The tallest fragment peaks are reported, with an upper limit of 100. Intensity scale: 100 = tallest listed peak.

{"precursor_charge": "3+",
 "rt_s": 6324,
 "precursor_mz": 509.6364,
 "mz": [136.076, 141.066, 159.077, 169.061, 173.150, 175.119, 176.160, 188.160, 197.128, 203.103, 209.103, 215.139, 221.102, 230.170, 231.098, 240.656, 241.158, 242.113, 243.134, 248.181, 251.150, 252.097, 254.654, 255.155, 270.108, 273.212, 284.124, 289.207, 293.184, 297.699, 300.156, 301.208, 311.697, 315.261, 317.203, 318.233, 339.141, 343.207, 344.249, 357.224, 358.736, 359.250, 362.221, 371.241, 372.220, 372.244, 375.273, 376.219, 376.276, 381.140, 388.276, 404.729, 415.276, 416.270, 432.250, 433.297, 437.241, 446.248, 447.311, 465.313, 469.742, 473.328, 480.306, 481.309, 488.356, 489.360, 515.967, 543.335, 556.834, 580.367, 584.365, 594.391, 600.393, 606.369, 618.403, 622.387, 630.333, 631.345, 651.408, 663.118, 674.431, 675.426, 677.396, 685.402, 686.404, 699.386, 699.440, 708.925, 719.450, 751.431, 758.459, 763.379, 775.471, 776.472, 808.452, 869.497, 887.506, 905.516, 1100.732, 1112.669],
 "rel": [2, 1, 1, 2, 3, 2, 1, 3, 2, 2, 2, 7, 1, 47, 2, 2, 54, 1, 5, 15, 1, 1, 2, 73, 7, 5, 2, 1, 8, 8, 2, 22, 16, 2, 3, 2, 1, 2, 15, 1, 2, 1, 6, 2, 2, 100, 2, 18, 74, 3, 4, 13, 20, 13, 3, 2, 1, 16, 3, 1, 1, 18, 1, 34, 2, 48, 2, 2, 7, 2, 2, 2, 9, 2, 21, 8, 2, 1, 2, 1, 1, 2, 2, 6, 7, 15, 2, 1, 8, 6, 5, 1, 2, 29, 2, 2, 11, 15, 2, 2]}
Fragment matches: 141.066 int(GT-H2O), 159.077 int(GT), 203.103 int(TE-CO), 209.103 int(AH), 215.139 int(LE-CO), 230.170 intact tag, 231.098 int(TE), 243.134 int(LE), 251.150 int(HL), 255.155 b3++, 273.212 a1, 300.156 int(LEG), 301.208 b1, 311.697 b4++, 344.249 a2, 359.250 y1-NH3, 372.244 b2, 376.219 b5++, 376.276 y1, 404.729 b6++, 446.248 b7-H2O++, 481.309 a3, 489.360 y2, 594.391 a4, 600.393 y3-H2O, 618.403 y3, 622.387 b4, 719.450 y4, 751.431 b5, 758.459 y5-H2O, 776.472 y5, 808.452 b6, 887.506 y6-H2O, 905.516 y6
Peptide matches:
1) [TMT6plex]-AAHLEGTELK[TMT6plex]: confident, 99%
Elemental formula: C62[13C]8H117N15[15N]2O20
Theoretical neutral mass: 1525.8870 Da
Error: +0.3 ppm
Bond coverage: 9 of 9
Protein match: Cell migration-inducing and hyaluronan-binding protein (CEMIP, Q8WUJ3)
Organism: Homo sapiens

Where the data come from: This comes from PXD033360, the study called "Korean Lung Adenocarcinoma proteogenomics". Origin (species): Homo sapiens. Sample conditions: material: lung tissue; clinical group: never-smoker lung adenocarcinoma without EGFR or ALK alteration; extract: tryptic peptides, high-pH reversed-phase fraction, global proteome; fraction: 11. Proteolysis: trypsin. Peptides were fragmented with HCD and the spectra were recorded on Q Exactive.